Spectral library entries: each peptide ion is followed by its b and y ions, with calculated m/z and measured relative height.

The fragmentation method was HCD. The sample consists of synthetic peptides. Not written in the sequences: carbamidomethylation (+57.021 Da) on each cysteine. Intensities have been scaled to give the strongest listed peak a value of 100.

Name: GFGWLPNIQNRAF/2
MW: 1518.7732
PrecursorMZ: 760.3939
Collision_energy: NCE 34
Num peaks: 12
205.097 4 b2
262.119 5 b3
448.198 6 b4
480.257 10 y8^2
536.799 2 y9^2
561.282 5 b5
748.410 3 y6
862.453 5 y7
959.506 100 y8
1072.590 19 y9
1258.669 2 y10
1315.691 3 y11

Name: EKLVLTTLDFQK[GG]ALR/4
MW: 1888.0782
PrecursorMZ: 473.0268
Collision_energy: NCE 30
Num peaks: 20
175.119 43 y1
258.145 24 b2
288.203 41 y2
301.193 13 y4^2
359.240 100 y3
365.222 10 y5^2
371.229 30 b3
438.756 27 y6^2
470.297 41 b4
496.270 36 y7^2
552.812 60 y8^2
572.329 10 b14^3
583.381 16 b5
601.378 72 y4
603.336 35 y9^2
653.859 16 y10^2
729.437 50 y5
876.505 39 y6
991.532 76 y7
1104.616 16 y8

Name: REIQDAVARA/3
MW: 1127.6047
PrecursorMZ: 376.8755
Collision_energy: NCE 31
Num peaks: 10
246.156 17 y2
286.151 35 b2
317.193 58 y3
399.235 43 b3
416.262 100 y4
487.299 22 y5
527.294 16 b4
602.326 23 y6
642.321 52 b5
713.358 10 b6

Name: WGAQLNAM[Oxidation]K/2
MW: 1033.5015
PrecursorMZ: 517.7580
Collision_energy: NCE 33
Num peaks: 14
147.113 39 y1
244.108 74 b2
294.148 45 y2
315.145 41 b3
360.689 2 y6^2
365.185 46 y3
443.204 10 b4
479.228 60 y4
556.288 6 b5
592.312 60 y5
720.371 31 y6
741.368 2 b7
791.408 34 y7
848.429 100 y8

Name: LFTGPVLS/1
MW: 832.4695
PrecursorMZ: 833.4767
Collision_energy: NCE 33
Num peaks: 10
219.134 35 y2
261.160 61 b2
362.207 22 b3
415.255 100 y4
419.229 25 b4
472.277 46 y5
516.282 10 b5
573.324 27 y6
615.350 67 b6
728.434 27 b7

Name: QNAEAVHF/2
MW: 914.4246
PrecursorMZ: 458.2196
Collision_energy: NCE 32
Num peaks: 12
166.086 4 y1
243.109 5 b2
303.145 100 y2
314.146 2 b3
375.680 8 b7^2
402.214 14 y3
473.251 36 y4
514.226 1 b5
602.293 15 y5
613.294 1 b6
673.330 17 y6
787.373 5 y7

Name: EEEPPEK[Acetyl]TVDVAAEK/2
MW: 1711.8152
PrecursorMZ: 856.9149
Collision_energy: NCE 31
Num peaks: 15
147.113 3 y1
259.092 3 b2
276.155 3 y2
347.193 3 y3
418.230 3 y4
517.298 7 y5
614.825 16 y11^2
632.325 2 y6
663.351 100 y12^2
731.393 2 y7
832.441 11 y8
1002.547 6 y9
1131.589 2 y10
1228.642 11 y11
1325.695 13 y12

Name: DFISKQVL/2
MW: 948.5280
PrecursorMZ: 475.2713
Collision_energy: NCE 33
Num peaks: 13
132.102 100 y1
231.170 11 y2
263.103 77 b2
359.229 15 y3
360.190 2 b6^2
376.187 12 b3
463.219 7 b4
487.324 13 y4
574.356 61 y5
591.314 17 b5
687.440 40 y6
719.372 34 b6
818.441 17 b7

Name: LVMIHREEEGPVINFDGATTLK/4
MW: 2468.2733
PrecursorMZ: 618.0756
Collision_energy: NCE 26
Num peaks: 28
147.113 5 y1
213.160 6 b2
260.197 1 y2
344.200 4 b3
353.193 1 y7^2
361.245 3 y3
426.727 3 y8^2
431.220 1 b11^3
462.292 8 y4
483.748 3 y9^2
533.329 1 y5
540.290 2 y10^2
569.290 1 b9^2
590.351 35 y6
597.800 18 b10^2
646.327 18 b11^2
695.861 100 b12^2
705.378 33 y7
709.367 1 y19^3
752.403 26 b13^2
786.070 1 y21^3
809.424 26 b14^2
852.446 19 y8
879.487 2 b7
966.489 12 y9
968.983 2 b17^2
1063.547 2 y19^2
1194.594 2 b10

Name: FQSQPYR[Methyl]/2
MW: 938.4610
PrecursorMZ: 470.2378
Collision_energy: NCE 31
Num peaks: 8
189.135 11 y1
276.134 22 b2
352.198 2 y2
363.166 3 b3
449.251 39 y3
577.309 10 y4
664.341 100 y5
792.400 8 y6